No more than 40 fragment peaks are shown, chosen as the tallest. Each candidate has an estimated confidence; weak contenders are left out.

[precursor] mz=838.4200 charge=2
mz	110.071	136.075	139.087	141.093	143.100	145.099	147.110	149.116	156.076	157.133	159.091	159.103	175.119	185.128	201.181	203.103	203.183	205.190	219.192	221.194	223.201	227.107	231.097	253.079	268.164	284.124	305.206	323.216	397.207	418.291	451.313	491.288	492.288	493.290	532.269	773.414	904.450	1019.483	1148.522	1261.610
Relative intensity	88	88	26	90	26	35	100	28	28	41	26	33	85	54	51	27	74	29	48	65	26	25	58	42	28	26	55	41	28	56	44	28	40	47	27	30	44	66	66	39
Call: IATELEDMQIEVER
Estimated confidence: firm, 99%
Molecular formula: C70H118N18O27S; Matched intensity: 27%; Cleavages seen: 8 of 13; Protein's organism: Penaeus vannamei; Observed mass: 1674.825 Da
Labelled peaks: {"y1 +R": 175.119, "y4 +EVE": 532.269, "y6 +QI": 773.414, "y7 +M": 904.450, "y8 +D": 1019.483, "y9 +E": 1148.522, "y10 +L": 1261.610, "b2 +IA": 185.128, "b3-H2O": 268.164, "b4-H2O": 397.207, "a2": 157.133}

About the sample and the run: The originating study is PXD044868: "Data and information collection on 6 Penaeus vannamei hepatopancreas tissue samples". The specimen is from Penaeus vannamei. Recorded for this sample: material: hepatopancreas; treatment: white spot syndrome virus infection; time: 12 h post infection. The digestion used trypsin. Which instrument? Q Exactive HF.